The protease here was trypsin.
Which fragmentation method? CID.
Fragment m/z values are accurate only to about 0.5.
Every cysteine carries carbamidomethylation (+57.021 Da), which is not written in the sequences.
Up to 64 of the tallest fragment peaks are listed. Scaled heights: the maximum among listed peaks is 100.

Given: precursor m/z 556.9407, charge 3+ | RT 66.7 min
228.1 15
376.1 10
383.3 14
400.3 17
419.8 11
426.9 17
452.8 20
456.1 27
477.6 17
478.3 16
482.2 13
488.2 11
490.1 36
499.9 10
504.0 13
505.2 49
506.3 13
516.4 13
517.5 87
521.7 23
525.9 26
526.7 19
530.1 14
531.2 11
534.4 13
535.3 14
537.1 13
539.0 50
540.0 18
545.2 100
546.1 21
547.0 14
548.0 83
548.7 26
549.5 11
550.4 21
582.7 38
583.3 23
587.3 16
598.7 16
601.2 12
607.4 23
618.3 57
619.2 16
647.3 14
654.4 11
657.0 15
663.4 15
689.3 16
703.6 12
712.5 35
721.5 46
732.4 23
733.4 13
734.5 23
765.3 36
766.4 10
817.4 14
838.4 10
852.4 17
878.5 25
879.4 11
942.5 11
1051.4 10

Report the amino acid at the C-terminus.
K (lysine).

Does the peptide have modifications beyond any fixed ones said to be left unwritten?
No modification to report.

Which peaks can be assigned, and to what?
- y3 +DNK, 376.1
- y4 +E, 505.2
- y5 +L, 618.3
- y6 +F, 765.3
- y7 +S, 852.4
- y7^2, 426.9
- y10^2 +PTY, 607.4
- y11^2 +V, 657.0
- y12^2 +E, 721.5
- b2 +NL, 228.1
- b4 +EV, 456.1
- b6 +PT, 654.4
- b7 +Y, 817.4
- b8^2 +S, 452.8
- b9 +F, 1051.4
- b10^2 +L, 582.7
- b11^2 +E, 647.3
- y4-NH3, 488.2
- y5-NH3, 601.2
- y12-H2O^2, 712.5
- b5-H2O, 535.3
- b9-H2O^2, 517.5
- y4 iso1, 506.3
- y5 iso1, 619.2
- y6 iso1, 766.4

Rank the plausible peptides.
- NLEVPTYSFLEDNK (confidence 99%)

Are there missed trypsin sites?
No.